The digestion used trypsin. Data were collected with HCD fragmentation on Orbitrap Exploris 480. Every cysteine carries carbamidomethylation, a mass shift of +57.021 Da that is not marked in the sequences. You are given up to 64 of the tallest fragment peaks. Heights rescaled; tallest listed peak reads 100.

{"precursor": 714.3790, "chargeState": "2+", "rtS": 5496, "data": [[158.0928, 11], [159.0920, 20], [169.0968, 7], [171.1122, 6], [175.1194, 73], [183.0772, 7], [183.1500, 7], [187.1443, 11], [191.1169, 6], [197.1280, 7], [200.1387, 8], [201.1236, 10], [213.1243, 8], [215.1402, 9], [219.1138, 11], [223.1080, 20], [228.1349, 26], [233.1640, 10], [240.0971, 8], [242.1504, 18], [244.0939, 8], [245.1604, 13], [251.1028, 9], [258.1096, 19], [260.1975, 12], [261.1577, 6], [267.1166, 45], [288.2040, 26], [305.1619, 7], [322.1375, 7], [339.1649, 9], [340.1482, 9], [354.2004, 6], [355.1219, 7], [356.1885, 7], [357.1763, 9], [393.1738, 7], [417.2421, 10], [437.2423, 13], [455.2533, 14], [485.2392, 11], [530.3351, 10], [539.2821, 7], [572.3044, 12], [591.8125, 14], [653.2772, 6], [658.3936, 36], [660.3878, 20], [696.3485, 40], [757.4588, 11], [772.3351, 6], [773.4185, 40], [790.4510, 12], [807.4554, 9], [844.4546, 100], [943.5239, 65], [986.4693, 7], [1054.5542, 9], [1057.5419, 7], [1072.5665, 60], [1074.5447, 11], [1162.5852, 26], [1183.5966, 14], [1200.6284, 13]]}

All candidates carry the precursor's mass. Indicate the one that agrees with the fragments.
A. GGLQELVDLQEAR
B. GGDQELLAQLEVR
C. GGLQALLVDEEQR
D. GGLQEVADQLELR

It is D, GGLQEVADQLELR.

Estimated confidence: 99%
Ions assigned: 158.09 y1-NH3; 171.11 internal-GL; 175.12 y1; 200.14 a3; 228.13 b3; 240.10 internal-QE-H2O; 242.15 internal-LQ; 244.09 internal-DQ; 258.11 internal-QE; 288.20 y2; 339.16 b4-NH3; 357.18 internal-QEV; 485.24 b5; 530.34 y4; 591.81 y10-H2O++; 658.39 y5; 773.42 y6; 844.45 y7; 943.52 y8; 1054.55 y9-H2O; 1072.57 y9; 1183.60 y10-NH3; 1200.63 y10